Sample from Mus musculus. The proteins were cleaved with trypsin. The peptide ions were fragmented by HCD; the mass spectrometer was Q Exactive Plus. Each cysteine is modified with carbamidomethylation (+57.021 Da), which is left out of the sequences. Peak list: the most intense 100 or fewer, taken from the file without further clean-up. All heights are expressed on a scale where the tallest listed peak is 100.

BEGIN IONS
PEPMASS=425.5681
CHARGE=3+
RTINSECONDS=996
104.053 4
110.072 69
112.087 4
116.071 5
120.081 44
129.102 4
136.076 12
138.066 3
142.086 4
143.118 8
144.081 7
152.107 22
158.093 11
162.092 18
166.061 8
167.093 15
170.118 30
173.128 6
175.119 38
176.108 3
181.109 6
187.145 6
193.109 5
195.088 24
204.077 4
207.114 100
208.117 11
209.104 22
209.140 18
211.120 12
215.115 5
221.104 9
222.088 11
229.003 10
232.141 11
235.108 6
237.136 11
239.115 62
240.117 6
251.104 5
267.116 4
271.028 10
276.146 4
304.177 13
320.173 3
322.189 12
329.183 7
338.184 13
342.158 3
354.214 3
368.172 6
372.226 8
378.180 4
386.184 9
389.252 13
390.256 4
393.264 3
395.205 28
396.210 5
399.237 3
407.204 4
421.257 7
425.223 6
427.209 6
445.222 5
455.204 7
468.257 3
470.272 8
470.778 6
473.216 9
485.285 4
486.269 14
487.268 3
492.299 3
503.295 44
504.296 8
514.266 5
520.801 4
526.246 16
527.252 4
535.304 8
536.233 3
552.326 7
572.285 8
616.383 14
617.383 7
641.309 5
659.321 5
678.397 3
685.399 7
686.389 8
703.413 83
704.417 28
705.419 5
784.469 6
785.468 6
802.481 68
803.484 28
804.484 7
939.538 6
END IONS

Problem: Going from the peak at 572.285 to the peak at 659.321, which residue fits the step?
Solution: The gap comes to 87.036. The residue that fits is serine (S), residue mass 87.032.

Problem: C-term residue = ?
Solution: R = arginine.

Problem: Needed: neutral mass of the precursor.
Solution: 1273.682 Da; that is (m/z − 1.00728) times 3.

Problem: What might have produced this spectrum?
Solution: SFTHVSINK[hydroxyisobutyryl]R 0.90

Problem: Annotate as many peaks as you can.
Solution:
207.114,a2
703.413,y5
110.072,Imm-H
802.481,y6
239.115,internal TH
120.081,Imm-F
503.295,y3
175.119,y1
803.484,y6 M+1
704.417,y5 M+1
209.140,internal HV-CO
616.383,y4
486.269,y3-NH3
389.252,y2
338.184,internal THV
211.120,internal TH-CO
237.136,internal HV
158.093,y1-NH3
208.117,a2 M+1
386.184,internal FTH
221.104,internal TH-H2O
473.216,b4
372.226,y2-NH3
470.272,y7(2+)
504.296,y3 M+1
686.389,y5-NH3
572.285,b5
804.484,y6 M+2
329.183,internal NK[hydroxyisobutyryl]
685.399,y5-H2O
455.204,b4-H2O
617.383,y4 M+1
235.108,b2
240.117,internal TH M+1
939.538,y7
368.172,internal FTH-H2O
784.469,y6-H2O
470.778,y7(2+) M+1
659.321,b6
705.419,y5 M+2
445.222,a4
641.309,b6-H2O
520.801,y8(2+)
485.285,y3-H2O
390.256,y2 M+1
112.087,Imm-R-NH3
487.268,y3-NH3 M+1
320.173,internal THV-H2O

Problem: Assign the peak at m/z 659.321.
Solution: m/z 659.321 is b6: the first 6 residues (SFTHVS), charge 1+.

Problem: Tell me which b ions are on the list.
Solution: b2, b4, b5 and b6.

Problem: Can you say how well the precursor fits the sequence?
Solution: The calculated m/z equals 425.5666; accordingly, the error equals +3.6 ppm.

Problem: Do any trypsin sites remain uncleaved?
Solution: It has none.